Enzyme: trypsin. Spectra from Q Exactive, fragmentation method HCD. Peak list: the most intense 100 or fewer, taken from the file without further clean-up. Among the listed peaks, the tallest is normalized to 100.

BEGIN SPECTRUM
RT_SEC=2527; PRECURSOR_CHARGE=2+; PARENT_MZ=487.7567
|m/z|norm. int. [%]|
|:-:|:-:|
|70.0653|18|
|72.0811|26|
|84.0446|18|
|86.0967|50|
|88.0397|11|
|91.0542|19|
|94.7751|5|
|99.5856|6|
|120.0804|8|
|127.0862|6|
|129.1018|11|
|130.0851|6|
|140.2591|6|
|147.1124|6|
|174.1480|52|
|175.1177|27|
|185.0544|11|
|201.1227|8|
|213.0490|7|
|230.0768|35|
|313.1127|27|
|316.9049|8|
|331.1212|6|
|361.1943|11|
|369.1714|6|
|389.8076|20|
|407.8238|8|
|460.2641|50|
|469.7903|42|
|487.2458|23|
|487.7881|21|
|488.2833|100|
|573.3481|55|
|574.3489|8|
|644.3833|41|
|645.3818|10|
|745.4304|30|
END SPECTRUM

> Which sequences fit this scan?
DNTAIVWR
Posterior probability: 0.99
Next best: none in contention

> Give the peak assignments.
175.1177 -> y1 | 361.1943 -> y2 | 460.2641 -> y3 | 573.3481 -> y4 | 644.3833 -> y5 | 745.4304 -> y6 | 230.0768 -> b2 | 331.1212 -> b3 | 213.0490 -> b2-NH3 | 313.1127 -> b3-H2O | 88.0397 -> a1 | 72.0811 -> imm(V) | 86.0967 -> imm(L/I) | 574.3489 -> y4 isotope | 645.3818 -> y5 isotope

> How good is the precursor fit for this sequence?
m/z calculated: 487.7563. Resulting error: +0.7 ppm.